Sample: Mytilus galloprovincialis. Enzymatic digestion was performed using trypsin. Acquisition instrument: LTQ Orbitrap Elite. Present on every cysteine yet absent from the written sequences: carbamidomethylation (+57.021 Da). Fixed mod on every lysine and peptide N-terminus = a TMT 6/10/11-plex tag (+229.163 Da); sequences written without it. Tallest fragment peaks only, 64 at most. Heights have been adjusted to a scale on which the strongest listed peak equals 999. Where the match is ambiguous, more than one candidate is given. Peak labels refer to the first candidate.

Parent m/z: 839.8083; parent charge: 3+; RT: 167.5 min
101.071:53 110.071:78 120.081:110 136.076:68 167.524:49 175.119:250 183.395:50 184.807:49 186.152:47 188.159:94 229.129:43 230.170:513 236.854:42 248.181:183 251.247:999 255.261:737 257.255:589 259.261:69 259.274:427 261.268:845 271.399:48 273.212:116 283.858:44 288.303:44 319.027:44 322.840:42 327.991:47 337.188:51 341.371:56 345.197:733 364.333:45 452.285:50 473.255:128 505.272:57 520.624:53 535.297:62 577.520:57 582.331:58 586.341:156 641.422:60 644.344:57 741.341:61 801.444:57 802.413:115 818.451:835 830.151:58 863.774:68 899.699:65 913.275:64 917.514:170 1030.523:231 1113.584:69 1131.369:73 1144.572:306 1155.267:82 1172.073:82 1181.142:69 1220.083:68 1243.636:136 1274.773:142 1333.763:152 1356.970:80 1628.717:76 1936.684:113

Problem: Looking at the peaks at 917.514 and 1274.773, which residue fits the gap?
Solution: The spacing comes out at 357.259. That corresponds to lysine (K) with a TMT 6/10/11-plex tag, residue mass 357.258.

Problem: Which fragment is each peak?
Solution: y1 = 175.119, y5 = 535.297, y8 = 818.451, y9 = 917.514, y10 = 1274.773, b1 = 345.197, b2 = 473.255, b3 = 586.341, b5 = 802.413, b7 = 1030.523, b8 = 1144.572, b9 = 1243.636, y2-NH3 = 229.129, int(KVPS) = 641.422, imm(Q) = 101.071, imm(F) = 120.081, intact tag = 230.170

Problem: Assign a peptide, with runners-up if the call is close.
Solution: N(+0.98)QLSELDNVKVPSVFAAAR, firm, 99%